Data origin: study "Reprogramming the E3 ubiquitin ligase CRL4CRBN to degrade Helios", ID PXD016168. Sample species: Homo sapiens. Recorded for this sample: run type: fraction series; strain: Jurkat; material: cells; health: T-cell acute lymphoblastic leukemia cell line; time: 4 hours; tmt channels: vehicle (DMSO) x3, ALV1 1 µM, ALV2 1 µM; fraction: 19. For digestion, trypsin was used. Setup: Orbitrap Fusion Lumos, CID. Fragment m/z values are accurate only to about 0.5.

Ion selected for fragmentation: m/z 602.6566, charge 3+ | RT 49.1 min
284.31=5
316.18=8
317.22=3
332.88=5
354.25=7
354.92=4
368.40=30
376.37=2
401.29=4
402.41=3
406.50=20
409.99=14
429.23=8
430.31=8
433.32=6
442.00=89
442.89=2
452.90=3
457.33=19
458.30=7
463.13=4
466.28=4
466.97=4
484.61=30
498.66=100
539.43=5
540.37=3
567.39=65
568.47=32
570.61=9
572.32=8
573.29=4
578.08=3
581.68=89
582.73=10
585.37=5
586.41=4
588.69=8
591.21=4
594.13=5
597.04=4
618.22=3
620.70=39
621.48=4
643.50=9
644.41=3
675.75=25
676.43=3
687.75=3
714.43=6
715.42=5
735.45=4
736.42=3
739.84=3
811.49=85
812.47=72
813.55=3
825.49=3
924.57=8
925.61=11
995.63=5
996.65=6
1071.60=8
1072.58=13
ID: (+229.16)-SLHPAM(+15.99)LPAADGAGPR, 99%
Calculated mass: 1804.9457 Da | Error: +1.3 ppm | Backbone bonds with an ion: 8 of 15 | Protein: T-cell acute lymphocytic leukemia protein 1 (TAL1, P17542) | Position in protein: 316-331 | Precursor neutral mass: 1804.948 Da | Residues whose order the peaks leave open: S1-H3, P4-A5, G12-R16
Peak identities: 498.66 (b7++), 442.00 (b6++), 811.49 (y9), 567.39 (b3), 620.70 (y13++), 568.47 (b3 iso1), 368.40 (b5++), 675.75 (b11++), 406.50 (y9++), 457.33 (y5), 643.50 (y7), 1071.60 (y11), 924.57 (y10), 572.32 (y6), 458.30 (y5 iso1), 714.43 (y8), 539.43 (a3), 995.63 (b7), 573.29 (y6 iso1), 735.45 (b5), 644.41 (y7 iso1)